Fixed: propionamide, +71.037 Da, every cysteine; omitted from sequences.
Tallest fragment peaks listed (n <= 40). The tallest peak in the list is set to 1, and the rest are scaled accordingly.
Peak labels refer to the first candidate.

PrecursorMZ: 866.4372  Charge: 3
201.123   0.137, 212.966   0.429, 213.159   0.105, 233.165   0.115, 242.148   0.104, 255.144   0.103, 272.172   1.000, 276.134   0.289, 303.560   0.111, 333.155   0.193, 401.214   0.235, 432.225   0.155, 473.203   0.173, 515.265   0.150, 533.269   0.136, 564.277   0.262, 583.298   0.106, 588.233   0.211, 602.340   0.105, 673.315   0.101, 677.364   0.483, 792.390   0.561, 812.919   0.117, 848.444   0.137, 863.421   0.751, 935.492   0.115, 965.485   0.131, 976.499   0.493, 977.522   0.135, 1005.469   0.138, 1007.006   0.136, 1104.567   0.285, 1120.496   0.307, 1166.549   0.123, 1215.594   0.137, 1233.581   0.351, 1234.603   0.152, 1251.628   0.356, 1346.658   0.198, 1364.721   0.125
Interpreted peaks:
272.172	y2 +PR
401.214	y3 +E
564.277	y4 +Y
677.364	y5 +L
792.390	y6 +D
863.421	y7 +A
976.499	y8 +L
1104.567	y9 +Q
1251.628	y10 +F
1364.721	y11 +L
333.155	b3 +FGQ
432.225	b4 +V
533.269	b5 +T
1005.469	b9
1120.496	b10 +D
1233.581	b11 +I
1346.658	b12 +L
255.144	y2-NH3
1234.603	y10-NH3
515.265	b5-H2O
201.123	internal-VT
242.148	internal-QL
276.134	internal-FQ
473.203	internal-PM[Oxidation]EV
588.233	internal-PM[Oxidation]EVD
Match: FGQVTPM[Oxidation]EVDILFQLADLYEPR
How sure: 0.99
Modified residues: oxidation on M7
Molecular formula: C119H181N27O36S
Calculated monoisotopic mass: 2596.2883 Da
Error: +0.6 ppm
Matched intensity: 78%
Backbone bonds with an ion: 15 of 21
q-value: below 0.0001
From protein: Solute carrier family 25 member 13 (SLC25A13, F1MX88)
Position in protein: 264-285
Organism: Bos taurus
Precursor neutral mass: 2596.290 Da
Residues the ladder does not order: F1-Q3, P6-V9, P21-R22

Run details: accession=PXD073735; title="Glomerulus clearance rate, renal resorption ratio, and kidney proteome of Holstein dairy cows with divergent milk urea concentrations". organism=Bos taurus. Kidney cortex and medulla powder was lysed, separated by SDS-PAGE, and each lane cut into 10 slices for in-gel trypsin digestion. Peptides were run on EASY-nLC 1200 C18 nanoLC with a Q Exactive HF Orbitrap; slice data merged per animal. Conditions of this sample: strain: German Holstein; material: kidney cortex and medulla; medium: total mixed ration, 15% crude protein. The protease here was trypsin. Instrument for these spectra: Q Exactive HF.